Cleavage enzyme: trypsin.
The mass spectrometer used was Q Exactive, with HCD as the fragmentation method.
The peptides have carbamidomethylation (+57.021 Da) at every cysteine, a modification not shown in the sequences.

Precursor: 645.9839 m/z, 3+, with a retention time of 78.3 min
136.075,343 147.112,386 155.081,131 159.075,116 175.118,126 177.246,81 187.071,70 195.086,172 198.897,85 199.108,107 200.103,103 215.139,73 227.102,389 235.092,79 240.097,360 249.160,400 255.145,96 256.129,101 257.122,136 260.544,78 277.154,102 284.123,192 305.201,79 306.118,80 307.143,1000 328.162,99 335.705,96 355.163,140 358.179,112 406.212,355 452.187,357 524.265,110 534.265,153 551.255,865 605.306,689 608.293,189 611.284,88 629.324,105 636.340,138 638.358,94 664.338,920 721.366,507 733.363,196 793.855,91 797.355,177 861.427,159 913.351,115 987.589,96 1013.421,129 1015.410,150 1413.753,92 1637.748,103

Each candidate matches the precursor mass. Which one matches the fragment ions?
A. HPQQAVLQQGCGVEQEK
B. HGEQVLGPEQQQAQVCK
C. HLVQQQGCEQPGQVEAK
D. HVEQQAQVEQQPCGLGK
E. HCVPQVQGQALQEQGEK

HGEQVLGPEQQQAQVCK, option B. For the b and y ions, the match counts are 1 for A, 13 for B, 2 for C, 2 for D and 2 for E.

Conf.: 0.99
Peak labels:
147.112: y1
307.143: y2
406.212: y3
534.265: y4
605.306: y5
733.363: y6
861.427: y7
608.293: y10^2
195.086: b2
452.187: b4
551.255: b5
664.338: b6
721.366: b7
306.118: b3-H2O
636.340: a6
155.081: int GP
159.075: int GE-CO
187.071: int GE
199.108: int PE-CO
200.103: int QA
227.102: int PE
257.122: int QQ
284.123: int GPE
328.162: int QQA
355.163: int PEQ